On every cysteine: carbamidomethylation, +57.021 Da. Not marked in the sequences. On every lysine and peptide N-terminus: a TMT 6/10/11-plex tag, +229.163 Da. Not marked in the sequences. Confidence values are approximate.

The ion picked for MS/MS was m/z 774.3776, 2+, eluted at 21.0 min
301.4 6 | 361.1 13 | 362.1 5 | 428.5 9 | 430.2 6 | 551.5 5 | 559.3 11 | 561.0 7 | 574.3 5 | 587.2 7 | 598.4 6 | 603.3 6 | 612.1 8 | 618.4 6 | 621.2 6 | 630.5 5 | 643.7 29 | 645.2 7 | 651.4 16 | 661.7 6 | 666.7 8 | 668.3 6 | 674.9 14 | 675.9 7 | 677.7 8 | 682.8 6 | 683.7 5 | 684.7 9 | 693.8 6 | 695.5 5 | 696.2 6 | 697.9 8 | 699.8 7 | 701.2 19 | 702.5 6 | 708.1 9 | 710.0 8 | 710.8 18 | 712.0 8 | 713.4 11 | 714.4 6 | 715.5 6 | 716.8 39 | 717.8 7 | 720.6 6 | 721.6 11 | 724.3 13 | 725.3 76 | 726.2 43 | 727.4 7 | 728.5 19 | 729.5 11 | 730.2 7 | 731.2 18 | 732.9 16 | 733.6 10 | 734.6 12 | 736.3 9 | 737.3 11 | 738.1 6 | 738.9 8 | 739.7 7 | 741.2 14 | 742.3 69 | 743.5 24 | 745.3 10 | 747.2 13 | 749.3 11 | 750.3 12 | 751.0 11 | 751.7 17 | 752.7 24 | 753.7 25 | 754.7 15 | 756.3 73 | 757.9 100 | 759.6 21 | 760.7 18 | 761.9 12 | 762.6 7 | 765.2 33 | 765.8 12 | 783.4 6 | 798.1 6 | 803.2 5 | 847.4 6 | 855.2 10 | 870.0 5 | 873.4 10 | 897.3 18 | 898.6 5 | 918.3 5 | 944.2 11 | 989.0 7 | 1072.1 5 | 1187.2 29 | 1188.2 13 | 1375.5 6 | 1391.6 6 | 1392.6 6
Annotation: 361.1 (y3); 674.9 (y7); 918.3 (y10); 989.0 (y11); 701.2 (b5); 944.2 (b8); 1072.1 (b10); 1187.2 (b11); 612.1 (b4-H2O); 855.2 (b7-H2O); 765.2 (parent-H2O^2); 362.1 (y3 13C); 675.9 (y7 13C); 1188.2 (b11 13C)
Possible peptides: {"AEEAATAAGADGER": "strong, 90%"}
Molecular formula: C59[13C]4H103N18[15N]O26
Bond coverage: 7 of 13
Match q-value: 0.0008
Source protein: Dystrophia myotonica WD repeat-containing protein (DMWD, Q09019)
Residues: 383-396
Taxon: Homo sapiens

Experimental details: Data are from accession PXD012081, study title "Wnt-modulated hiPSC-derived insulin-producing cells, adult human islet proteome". The sample was sourced from Homo sapiens. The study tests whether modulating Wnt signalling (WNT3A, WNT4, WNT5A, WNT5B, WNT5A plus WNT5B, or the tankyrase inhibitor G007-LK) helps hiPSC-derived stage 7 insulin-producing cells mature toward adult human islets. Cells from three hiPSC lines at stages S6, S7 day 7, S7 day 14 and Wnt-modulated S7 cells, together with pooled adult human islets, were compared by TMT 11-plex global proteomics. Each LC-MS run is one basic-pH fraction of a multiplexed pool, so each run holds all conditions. Sample details: run type: fraction series; material: hiPSC-derived pancreatic endocrine cells and adult pancreatic islets (mixed in TMT pool); extract: basic pH reversed-phase peptide fraction. The proteins had been digested by trypsin. Acquisition details: instrument Orbitrap Fusion, fragmentation CID. The fragment scans are low resolution (about ±0.5 m/z).